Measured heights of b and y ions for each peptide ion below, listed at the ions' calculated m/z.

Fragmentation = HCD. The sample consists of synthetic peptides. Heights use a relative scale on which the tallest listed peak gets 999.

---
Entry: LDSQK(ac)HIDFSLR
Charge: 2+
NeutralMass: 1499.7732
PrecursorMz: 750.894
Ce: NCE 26
mz_values: [175.12, 229.12, 375.24, 522.30, 529.29, 593.32, 614.31, 636.84, 637.33, 694.35, 750.41, 864.46, 887.47, 979.48, 1057.58, 1326.67]
intensity_values: [80, 20, 40, 140, 40, 30, 50, 370, 230, 90, 999, 60, 220, 100, 80, 10]
ann: ["y1+", "b2+", "y3+", "y4+", "y8++", "y9++", "b5+", "y10++", "y5+", "y11++", "y6+", "b7+", "y7+", "b8+", "y8+", "b11+"]

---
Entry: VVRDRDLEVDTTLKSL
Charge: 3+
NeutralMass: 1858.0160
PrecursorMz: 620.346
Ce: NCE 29
mz_values: [132.10, 199.14, 219.13, 347.23, 371.20, 460.31, 470.27, 492.27, 541.80, 599.31, 649.84, 662.41, 700.36, 741.40, 756.90, 820.95]
intensity_values: [70, 10, 310, 160, 140, 20, 50, 60, 20, 440, 90, 20, 480, 30, 999, 539]
ann: ["y1+", "b2+", "y2+", "y3+", "b6++", "y4+", "b4+", "b8++", "b9++", "b10++", "b11++", "y6+", "b12++", "b6+", "b13++", "b14++"]

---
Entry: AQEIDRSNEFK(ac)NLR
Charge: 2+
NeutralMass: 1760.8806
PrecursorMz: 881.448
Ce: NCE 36
mz_values: [175.12, 200.10, 329.15, 402.25, 572.35, 603.32, 713.36, 717.38, 719.42, 781.90, 848.46, 914.43, 962.51, 1043.48, 1049.54, 1190.54, 1360.65, 1474.69]
intensity_values: [519, 619, 430, 180, 80, 999, 170, 270, 420, 50, 150, 90, 220, 350, 490, 190, 80, 100]
ann: ["y1+", "b2+", "b3+", "y3+", "y4+", "y9++", "b6+", "y11++", "y5+", "y12++", "y6+", "b8+", "y7+", "b9+", "y8+", "b10+", "b11+", "b12+"]

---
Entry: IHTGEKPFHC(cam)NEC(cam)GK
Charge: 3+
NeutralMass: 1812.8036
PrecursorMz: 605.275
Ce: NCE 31
mz_values: [147.11, 204.13, 251.15, 352.20, 364.16, 452.67, 493.21, 524.27, 538.26, 574.73, 607.25, 638.78, 666.36, 703.30, 725.83, 731.81, 767.28, 782.34, 834.36, 850.87, 904.34, 1051.41, 1148.46]
intensity_values: [50, 60, 619, 70, 90, 90, 20, 20, 10, 100, 50, 140, 20, 20, 20, 270, 140, 999, 20, 60, 80, 30, 210]
ann: ["y1+", "y2+", "b2+", "b3+", "y3+", "y7++", "y4+", "b9++", "b5+", "y9++", "y5+", "y10++", "b6+", "y11++", "b12++", "y12++", "y6+", "y13++", "b14++", "y14++", "y7+", "y8+", "y9+"]

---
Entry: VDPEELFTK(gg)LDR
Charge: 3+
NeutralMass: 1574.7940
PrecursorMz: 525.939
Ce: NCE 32
mz_values: [175.12, 215.10, 290.15, 312.16, 323.19, 373.71, 403.23, 447.25, 503.79, 568.31, 570.24, 632.83, 645.37, 681.36, 683.32, 738.87, 746.42, 893.48, 1006.57, 1135.61, 1264.65]
intensity_values: [230, 609, 220, 10, 80, 140, 490, 100, 30, 30, 30, 40, 380, 999, 60, 40, 749, 799, 440, 549, 210]
ann: ["y1+", "b2+", "y2+", "b3+", "y4++", "y5++", "y3+", "y6++", "y7++", "y8++", "b5+", "y9++", "y4+", "y10++", "b6+", "y11++", "y5+", "y6+", "y7+", "y8+", "y9+"]

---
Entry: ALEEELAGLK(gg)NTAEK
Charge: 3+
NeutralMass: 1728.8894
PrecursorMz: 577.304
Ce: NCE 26
mz_values: [147.11, 185.13, 276.16, 314.17, 347.19, 402.71, 443.21, 448.24, 459.26, 487.77, 523.29, 562.28, 572.26, 579.83, 644.35, 685.34, 708.87, 756.38, 773.39, 804.42, 813.40, 829.93, 917.51, 974.53, 1045.56, 1158.65, 1287.69]
intensity_values: [30, 300, 20, 40, 20, 20, 20, 20, 10, 90, 80, 90, 60, 70, 100, 20, 210, 20, 999, 90, 20, 80, 30, 200, 120, 30, 10]
ann: ["y1+", "b2+", "y2+", "b3+", "y3+", "y6++", "b4+", "y4+", "y7++", "y8++", "y9++", "y5+", "b5+", "y10++", "y11++", "b6+", "y12++", "b7+", "y13++", "y6+", "b8+", "y14++", "y7+", "y8+", "y9+", "y10+", "y11+"]

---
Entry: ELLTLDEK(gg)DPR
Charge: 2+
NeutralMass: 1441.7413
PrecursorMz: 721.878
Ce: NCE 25
mz_values: [175.12, 243.13, 272.17, 356.22, 387.20, 457.27, 493.75, 544.27, 570.35, 600.81, 629.34, 657.36, 685.38, 758.38, 814.42, 873.41, 986.49, 1056.56, 1087.54, 1171.58, 1200.62]
intensity_values: [10, 200, 999, 70, 40, 80, 10, 60, 30, 130, 50, 10, 30, 90, 20, 310, 220, 30, 300, 350, 90]
ann: ["y1+", "b2+", "y2+", "b3+", "y3+", "b4+", "y7++", "y8++", "b5+", "y9++", "y4+", "y10++", "b6+", "y5+", "b7+", "y6+", "y7+", "b8+", "y8+", "b9+", "y9+"]

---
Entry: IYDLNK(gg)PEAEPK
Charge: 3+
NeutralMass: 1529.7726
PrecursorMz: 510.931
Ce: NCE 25
mz_values: [147.11, 244.17, 277.15, 335.67, 373.21, 392.18, 431.23, 444.25, 456.74, 505.27, 513.76, 570.31, 573.29, 619.31, 627.82, 644.31, 670.34, 709.35, 861.45, 912.48, 1026.52]
intensity_values: [130, 380, 170, 220, 50, 130, 90, 100, 60, 170, 180, 190, 60, 160, 529, 70, 999, 629, 80, 80, 90]
ann: ["y1+", "y2+", "b2+", "y6++", "y3+", "b3+", "b6++", "y4+", "y7++", "b4+", "y8++", "y9++", "y5+", "b5+", "y10++", "b10++", "y6+", "y11++", "b6+", "y7+", "y8+"]

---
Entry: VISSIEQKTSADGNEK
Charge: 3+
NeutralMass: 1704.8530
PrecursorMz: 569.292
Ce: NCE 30
mz_values: [147.11, 213.16, 300.19, 475.23, 539.26, 603.78, 660.33, 703.84, 747.36, 803.90, 949.46, 1077.52, 1206.56]
intensity_values: [50, 230, 20, 10, 40, 130, 130, 120, 999, 140, 250, 120, 120]
ann: ["y1+", "b2+", "b3+", "y9++", "y10++", "y11++", "y12++", "y13++", "y14++", "y15++", "y9+", "y10+", "y11+"]

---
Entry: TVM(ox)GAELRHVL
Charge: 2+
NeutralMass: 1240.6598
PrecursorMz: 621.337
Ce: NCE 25
mz_values: [201.12, 231.17, 348.16, 368.23, 476.22, 506.26, 521.28, 524.33, 555.79, 570.81, 605.26, 637.41, 766.46, 837.49, 874.45, 894.52, 1011.50, 1041.55]
intensity_values: [160, 60, 90, 50, 20, 340, 999, 70, 629, 100, 30, 110, 120, 70, 60, 390, 90, 300]
ann: ["b2+", "y2+", "b3+", "y3+", "b5+", "b9++", "y9++", "y4+", "b10++", "y10++", "b6+", "y5+", "y6+", "y7+", "b8+", "y8+", "b9+", "y9+"]